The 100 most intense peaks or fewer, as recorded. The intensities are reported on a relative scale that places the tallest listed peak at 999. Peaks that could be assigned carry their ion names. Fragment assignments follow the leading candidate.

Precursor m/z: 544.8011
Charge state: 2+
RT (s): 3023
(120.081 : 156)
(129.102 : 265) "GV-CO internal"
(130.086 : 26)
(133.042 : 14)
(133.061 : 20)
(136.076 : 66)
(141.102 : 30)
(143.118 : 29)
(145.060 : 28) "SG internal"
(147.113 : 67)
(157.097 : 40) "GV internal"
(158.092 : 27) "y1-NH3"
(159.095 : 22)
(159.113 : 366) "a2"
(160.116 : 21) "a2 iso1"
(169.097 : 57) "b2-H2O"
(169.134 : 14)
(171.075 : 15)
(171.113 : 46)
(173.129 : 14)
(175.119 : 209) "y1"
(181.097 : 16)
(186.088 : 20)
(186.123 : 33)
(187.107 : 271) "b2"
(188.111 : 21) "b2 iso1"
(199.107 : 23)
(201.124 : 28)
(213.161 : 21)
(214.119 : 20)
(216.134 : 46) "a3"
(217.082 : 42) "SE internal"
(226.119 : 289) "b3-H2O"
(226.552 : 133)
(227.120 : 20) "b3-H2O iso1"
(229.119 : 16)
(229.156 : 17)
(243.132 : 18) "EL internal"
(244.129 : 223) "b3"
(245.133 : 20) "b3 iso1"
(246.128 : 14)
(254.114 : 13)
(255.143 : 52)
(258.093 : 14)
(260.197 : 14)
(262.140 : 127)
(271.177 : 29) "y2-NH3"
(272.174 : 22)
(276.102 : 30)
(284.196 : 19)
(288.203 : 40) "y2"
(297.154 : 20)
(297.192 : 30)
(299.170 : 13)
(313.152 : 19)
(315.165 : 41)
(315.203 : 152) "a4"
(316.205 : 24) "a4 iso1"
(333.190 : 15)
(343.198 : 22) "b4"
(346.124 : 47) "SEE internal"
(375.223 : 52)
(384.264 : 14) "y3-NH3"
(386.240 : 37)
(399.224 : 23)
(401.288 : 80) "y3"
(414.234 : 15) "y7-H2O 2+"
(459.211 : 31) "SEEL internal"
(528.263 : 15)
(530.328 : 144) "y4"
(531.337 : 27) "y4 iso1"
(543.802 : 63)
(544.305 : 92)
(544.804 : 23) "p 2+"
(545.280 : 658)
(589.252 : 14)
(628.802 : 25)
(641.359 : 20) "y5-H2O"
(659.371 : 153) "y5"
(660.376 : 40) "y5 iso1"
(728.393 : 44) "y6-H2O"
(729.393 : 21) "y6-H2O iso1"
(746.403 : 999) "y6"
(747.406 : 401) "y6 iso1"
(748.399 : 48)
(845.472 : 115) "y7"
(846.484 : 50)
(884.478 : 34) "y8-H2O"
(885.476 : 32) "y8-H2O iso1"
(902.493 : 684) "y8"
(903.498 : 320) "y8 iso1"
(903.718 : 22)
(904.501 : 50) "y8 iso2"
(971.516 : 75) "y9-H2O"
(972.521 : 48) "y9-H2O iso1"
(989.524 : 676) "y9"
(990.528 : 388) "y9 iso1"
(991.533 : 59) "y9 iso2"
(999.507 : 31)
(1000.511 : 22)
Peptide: VSGVSEELLR
Confidence: 0.99
Alternatives: -
Modifications: none
Calculated monoisotopic mass: 1087.5873 Da
Source protein: Polyribonucleotide nucleotidyltransferase (pnp, A0ABX5QTR9)
Taxon: Fervidobacterium changbaicum
Residues whose order the peaks leave open: none

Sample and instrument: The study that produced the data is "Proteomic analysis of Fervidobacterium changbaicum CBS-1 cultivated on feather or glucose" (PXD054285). The sample derives from Fervidobacterium changbaicum. Experimental condition: strain: CBS-1; genome: CP026721. Protease used: trypsin. Note that the instrument was Orbitrap Exploris 480.